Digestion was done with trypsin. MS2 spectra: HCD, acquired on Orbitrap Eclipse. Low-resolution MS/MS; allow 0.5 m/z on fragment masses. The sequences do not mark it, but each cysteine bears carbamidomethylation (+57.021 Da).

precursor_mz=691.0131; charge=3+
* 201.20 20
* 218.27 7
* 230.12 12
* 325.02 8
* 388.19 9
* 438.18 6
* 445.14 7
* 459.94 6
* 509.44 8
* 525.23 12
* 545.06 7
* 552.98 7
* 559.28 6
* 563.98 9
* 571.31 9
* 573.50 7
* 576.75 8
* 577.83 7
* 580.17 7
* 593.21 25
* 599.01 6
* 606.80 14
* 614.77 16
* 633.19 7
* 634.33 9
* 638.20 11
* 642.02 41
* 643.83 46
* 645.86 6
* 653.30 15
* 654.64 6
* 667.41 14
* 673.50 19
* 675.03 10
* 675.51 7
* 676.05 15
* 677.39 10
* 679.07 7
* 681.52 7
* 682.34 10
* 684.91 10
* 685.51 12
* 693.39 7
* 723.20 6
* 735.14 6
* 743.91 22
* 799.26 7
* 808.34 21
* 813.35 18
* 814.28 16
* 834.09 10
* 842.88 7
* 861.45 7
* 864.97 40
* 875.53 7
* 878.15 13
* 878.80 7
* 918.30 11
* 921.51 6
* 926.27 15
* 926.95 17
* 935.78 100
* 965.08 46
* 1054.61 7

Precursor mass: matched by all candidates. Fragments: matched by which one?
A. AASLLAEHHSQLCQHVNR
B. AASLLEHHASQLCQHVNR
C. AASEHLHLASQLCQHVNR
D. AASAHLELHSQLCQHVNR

AASLLEHHASQLCQHVNR, choice B. b and y ion matches: 15 for A, 18 for B, 14 for C and 14 for D.

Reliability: almost certain, 99%
Annotation:
| m/z | ion |
|---|---|
| 230.12 | b3 |
| 388.19 | y3 |
| 438.18 | b5-H2O |
| 509.44 | b10^2 |
| 525.23 | y4 |
| 571.31 | y9^2 |
| 573.50 | b11^2 |
| 606.80 | y10^2 |
| 614.77 | y15^3 |
| 643.83 | y16^3 |
| 653.30 | y5 |
| 675.51 | y11^2 |
| 743.91 | y12^2 |
| 808.34 | y13^2 |
| 813.35 | y6 |
| 864.97 | y14^2 |
| 921.51 | y15^2 |
| 965.08 | y16^2 |
| 1054.61 | y8 |